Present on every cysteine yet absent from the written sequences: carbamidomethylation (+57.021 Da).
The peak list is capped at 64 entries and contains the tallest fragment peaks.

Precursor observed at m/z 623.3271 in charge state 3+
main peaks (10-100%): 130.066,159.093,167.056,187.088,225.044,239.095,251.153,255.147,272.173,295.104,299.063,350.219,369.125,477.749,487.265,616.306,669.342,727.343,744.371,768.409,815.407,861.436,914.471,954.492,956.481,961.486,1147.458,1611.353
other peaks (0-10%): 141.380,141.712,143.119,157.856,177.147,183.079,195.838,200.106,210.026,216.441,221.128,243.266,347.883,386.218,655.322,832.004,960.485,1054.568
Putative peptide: LHVGDFVWVAQETNPR
Probability correct: 99%
Formula: C85H126N24O24; Monoisotopic mass: 1866.9377 Da; Precursor mass error: +11.7 ppm; Intensity explained: 64%; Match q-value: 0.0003; Stretches of unproven order: L1-H2, G4-F6, P15-R16
Fragment assignments: {"272.17": "y2", "386.22": "y3", "487.27": "y4", "616.31": "y5", "744.37": "y6", "815.41": "y7", "914.47": "y8", "251.15": "b2", "350.22": "b3", "669.34": "b6", "768.41": "b7", "954.49": "b8", "477.75": "b8^2", "255.15": "y2-17", "727.34": "y6-17", "200.11": "AQ internal", "159.09": "imm(W)"}

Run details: Proteins were cut into peptides with trypsin. Instrument of acquisition: Q Exactive.